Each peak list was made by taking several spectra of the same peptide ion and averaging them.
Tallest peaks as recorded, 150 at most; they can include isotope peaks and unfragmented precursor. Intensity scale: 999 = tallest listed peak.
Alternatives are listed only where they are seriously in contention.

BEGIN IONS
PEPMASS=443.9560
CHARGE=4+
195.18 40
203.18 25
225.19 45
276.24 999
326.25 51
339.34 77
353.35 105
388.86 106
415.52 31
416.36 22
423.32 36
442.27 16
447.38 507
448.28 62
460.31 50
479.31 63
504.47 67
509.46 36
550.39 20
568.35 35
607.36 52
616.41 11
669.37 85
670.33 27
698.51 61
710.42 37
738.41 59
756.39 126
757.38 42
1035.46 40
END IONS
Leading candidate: MGHDLDSHAAIFSDTR
P(correct): 0.90
PTMs: none | Theoretical neutral mass: 1771.7948 Da | Backbone bonds with an ion: 6 of 15 | Residues whose order the peaks leave open: M1-H3, D4-D6, I11-D14, T15-R16
Annotated peaks: 276.24 = y2; 326.25 = b3; 669.37 = b6; 756.39 = b7; 447.38 = b8^2+; 1035.46 = b10; 460.31 = y4-H2O; 607.36 = y5-H2O; 670.33 = b6 isotope; 757.38 = b7 isotope

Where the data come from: Species of origin: Zea mays. The technique used to fragment the peptides was HCD. Expect fragment mass errors of up to 0.5 m/z.